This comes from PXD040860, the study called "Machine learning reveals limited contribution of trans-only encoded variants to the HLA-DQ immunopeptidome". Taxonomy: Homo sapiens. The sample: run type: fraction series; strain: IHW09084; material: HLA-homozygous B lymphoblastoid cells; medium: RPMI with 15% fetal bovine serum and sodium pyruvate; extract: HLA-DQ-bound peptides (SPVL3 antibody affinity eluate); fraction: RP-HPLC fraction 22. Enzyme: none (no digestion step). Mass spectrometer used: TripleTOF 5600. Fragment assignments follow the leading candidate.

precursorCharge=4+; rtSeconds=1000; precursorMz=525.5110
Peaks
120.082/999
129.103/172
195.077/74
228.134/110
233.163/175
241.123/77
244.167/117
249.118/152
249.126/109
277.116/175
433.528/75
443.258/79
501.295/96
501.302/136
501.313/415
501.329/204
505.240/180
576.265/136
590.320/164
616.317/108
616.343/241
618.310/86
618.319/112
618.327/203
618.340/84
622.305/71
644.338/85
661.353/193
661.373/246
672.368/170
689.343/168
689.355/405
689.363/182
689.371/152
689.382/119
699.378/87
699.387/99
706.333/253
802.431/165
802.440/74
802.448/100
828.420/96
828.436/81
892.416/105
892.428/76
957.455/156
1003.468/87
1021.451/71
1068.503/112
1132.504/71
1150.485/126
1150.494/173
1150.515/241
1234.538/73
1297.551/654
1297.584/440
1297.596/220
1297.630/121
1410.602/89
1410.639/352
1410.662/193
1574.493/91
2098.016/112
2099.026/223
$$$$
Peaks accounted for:
| m/z | ion |
|---|---|
| 244.167 | y2 |
| 501.313 | y4 |
| 616.343 | y5 |
| 892.416 | y7 |
| 1021.451 | y8 |
| 1150.494 | y9 |
| 1297.584 | y10 |
| 1410.662 | y11 |
| 505.240 | b4 |
| 618.327 | b5 |
| 689.363 | b6 |
| 802.448 | b7 |
| 129.103 | y1-H2O |
| 699.378 | y6-CH4SO |
| 828.420 | y7-CH4SO |
| 1003.468 | y8-H2O |
| 1132.504 | y9-H2O |
| 661.373 | a6 |
| 2099.026 | prec |
| 120.082 | imm. F |
Best hit: FDKNLALFEEEM[Oxidation]DTRPK - 99%
PTMs: oxidation on M12 | Chemical formula: C92H143N23O31S | Mass error: +5.1 ppm | Bond coverage: 10 of 16 | Organism: Homo sapiens | Observed mass: 2098.015 Da | Order taken from the database: F1-N4, E11-M12, T14-R15, P16-K17